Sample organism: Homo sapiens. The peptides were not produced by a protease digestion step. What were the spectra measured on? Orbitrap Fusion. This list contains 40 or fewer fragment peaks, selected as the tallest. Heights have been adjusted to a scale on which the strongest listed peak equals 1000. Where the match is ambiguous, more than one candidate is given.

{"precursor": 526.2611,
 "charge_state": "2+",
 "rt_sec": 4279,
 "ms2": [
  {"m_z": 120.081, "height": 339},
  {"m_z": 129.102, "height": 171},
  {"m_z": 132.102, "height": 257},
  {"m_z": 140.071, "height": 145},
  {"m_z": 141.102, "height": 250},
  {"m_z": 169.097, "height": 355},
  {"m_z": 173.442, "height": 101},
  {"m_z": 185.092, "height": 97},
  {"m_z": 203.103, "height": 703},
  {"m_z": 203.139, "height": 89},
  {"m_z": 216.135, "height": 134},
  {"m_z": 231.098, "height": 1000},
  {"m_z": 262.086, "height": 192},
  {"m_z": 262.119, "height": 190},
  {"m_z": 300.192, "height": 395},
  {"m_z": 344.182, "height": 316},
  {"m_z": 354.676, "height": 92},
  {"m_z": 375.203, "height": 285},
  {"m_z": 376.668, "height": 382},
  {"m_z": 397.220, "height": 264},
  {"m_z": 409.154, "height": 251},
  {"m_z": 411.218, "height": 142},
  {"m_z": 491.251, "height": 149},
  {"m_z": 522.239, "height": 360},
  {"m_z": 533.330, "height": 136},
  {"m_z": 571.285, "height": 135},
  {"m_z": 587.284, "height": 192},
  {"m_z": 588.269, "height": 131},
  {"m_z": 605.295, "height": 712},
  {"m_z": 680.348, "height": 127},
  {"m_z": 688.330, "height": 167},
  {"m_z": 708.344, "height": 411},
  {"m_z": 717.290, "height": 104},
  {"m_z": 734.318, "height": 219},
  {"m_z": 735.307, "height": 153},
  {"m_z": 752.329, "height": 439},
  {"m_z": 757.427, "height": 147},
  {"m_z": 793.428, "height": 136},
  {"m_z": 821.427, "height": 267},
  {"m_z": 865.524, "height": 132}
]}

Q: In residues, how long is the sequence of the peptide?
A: Residue count: 9.

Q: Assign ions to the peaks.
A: 132.102 (y1 +I), 203.139 (y2 +A), 300.192 (y3 +P), 708.344 (y6 +FNM[Oxidation]), 821.427 (y7 +I), 231.098 (b2 +TE), 344.182 (b3 +I), 491.251 (b4 +F), 605.295 (b5 +N), 752.329 (b6 +M[Oxidation]), 757.427 (y7-CH4SO), 587.284 (b5-H2O), 588.269 (b5-NH3), 688.330 (b6-CH4SO), 734.318 (b6-H2O), 735.307 (b6-NH3), 203.103 (a2), 141.102 (int(PA-CO)), 169.097 (int(PA)), 262.086 (int(NM[Oxidation])), 262.119 (int(FN)), 375.203 (int(IFN)), 409.154 (int(FNM[Oxidation])), 522.239 (int(IFNM[Oxidation])), 120.081 (imm F)

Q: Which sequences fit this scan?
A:
1. TEIFNM[Oxidation]PAI [99%]

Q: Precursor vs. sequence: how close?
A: The computed m/z is 526.2601; the error is therefore +2.0 ppm.

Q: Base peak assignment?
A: It is b2 at m/z 231.098: the first 2 residues (TE), charge 1+.

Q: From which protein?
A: Nuclear receptor corepressor 2 (NCOR2, Q9Y618), residues 2308 to 2316.